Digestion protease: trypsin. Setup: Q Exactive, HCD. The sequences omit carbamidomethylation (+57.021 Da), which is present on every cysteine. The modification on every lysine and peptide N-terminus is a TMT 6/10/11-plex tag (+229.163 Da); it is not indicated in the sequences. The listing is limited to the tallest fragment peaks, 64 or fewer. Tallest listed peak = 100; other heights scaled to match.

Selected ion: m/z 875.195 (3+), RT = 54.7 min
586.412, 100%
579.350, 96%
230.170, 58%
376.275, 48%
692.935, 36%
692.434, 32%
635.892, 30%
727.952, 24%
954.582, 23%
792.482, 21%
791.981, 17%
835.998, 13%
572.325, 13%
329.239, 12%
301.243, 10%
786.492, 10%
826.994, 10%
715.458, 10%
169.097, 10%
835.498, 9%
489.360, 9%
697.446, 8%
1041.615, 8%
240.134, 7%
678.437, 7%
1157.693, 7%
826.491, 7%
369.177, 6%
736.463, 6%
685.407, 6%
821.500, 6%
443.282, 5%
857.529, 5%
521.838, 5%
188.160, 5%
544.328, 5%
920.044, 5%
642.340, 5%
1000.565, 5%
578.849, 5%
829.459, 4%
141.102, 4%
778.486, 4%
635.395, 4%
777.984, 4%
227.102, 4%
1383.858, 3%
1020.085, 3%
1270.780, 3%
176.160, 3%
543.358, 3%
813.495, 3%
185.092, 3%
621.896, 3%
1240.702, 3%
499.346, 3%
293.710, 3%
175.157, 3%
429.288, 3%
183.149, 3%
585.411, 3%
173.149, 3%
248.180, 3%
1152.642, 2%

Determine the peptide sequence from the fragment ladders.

In neutral form, the 3+ precursor at m/z 875.195 has a mass of 2622.563 Da.

y-ion series, C-terminus onward, starting at 19.018 (water plus a proton):
y1 376.275: +357.257 = K(+229.16)
y2 489.360: +113.085 = L/I
y3 586.412: +97.052 = P
y4 715.458: +129.046 = E
y5 786.492: +71.034 = A
y6 857.529: +71.037 = A
y7 954.582: +97.053 = P
y8 1041.615: +87.033 = S
y10 1240.702: +199.087 = tentatively A + Q, order unknown
Going from the last y ion to the whole peptide (MH+): 1382.87 = an unresolved gap

The b series is read from the N-terminus and starts from a proton (1.007):
b1 329.239: +328.232 = V with the terminal +229.16
b2 443.282: +114.043 = N
b3 572.325: +129.043 = E
b4 685.407: +113.082 = L/I
b6 1157.693: +472.286 = tentatively D + K(+229.16), order unknown
b7 1270.780: +113.087 = L/I
b8 1383.858: +113.078 = L/I

Putting the steps together: VNEL<472.286>LL<199.087>SPAAEPLK. This is not a full sequence. L is written for L/I.

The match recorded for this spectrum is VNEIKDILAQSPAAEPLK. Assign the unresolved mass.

472.286: K(tmt)D, 472.285 by calculation
199.087: AQ, 199.096 by calculation
Whole peptide: calculated 2622.556 Da, measured 2622.563.

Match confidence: 99%
Ion assignments: 141.10 is int(PA-CO); 169.10 is int(PA); 185.09 is int(SP); 227.10 is int(EP); 230.17 is tag ion; 240.13 is int(PAA); 293.71 is y3++; 301.24 is a1; 329.24 is b1; 369.18 is int(PAAE); 376.28 is y1; 443.28 is b2; 489.36 is y2; 521.84 is b5++; 544.33 is a3; 572.33 is b3; 579.35 is b6++; 586.41 is y3; 635.89 is b7++; 685.41 is b4; 692.43 is b8++; 692.94 is b8++ isotope; 697.45 is y4-H2O; 715.46 is y4; 727.95 is b9++; 786.49 is y5; 791.98 is b10++; 792.48 is b10++ isotope; 826.49 is b11-H2O++; 826.99 is b11-H2O++ isotope; 835.50 is b11++; 836.00 is b11++ isotope; 857.53 is y6; 954.58 is y7; 1041.62 is y8; 1152.64 is y9-NH3; 1157.69 is b6; 1240.70 is y10; 1270.78 is b7; 1383.86 is b8